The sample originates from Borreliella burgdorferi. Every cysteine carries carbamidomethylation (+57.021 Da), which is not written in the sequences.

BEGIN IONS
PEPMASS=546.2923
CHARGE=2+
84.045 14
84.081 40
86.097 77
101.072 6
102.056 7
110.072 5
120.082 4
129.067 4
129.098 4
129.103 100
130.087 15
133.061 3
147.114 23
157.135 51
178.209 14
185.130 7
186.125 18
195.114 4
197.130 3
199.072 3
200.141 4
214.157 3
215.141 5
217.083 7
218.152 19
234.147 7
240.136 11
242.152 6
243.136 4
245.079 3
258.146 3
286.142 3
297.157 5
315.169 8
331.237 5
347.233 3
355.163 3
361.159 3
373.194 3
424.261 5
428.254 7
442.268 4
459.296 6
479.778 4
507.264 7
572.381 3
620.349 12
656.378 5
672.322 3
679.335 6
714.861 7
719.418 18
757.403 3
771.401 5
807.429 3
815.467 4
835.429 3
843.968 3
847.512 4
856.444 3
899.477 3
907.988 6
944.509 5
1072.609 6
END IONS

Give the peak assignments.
{"y1": 147.114, "y2": 234.147, "y3": 347.233, "y4": 507.264, "y5": 620.349, "y6": 719.418, "y7": 847.512, "y7 2+": 424.261, "b2": 245.079, "y1-H2O": 129.103, "y1-NH3": 130.087, "y8-H2O 2+": 479.778, "b3-H2O": 355.163, "a2": 217.083, "int(CLS)": 361.159, "int(VIC)": 373.194, "immonium E-H2O": 84.045, "immonium K-NH3": 84.081, "immonium L/I": 86.097, "immonium E": 102.056}

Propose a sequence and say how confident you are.
DEKVICLSK
Confidence in the match: secure
Other contenders: none found

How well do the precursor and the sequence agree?
The theoretical value, m/z 546.2919, yields a relative error of +0.7 ppm.

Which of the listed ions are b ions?
b2.

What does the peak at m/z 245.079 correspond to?
For m/z 245.079, the assignment is b2: the first 2 residues (DE), charge 1+.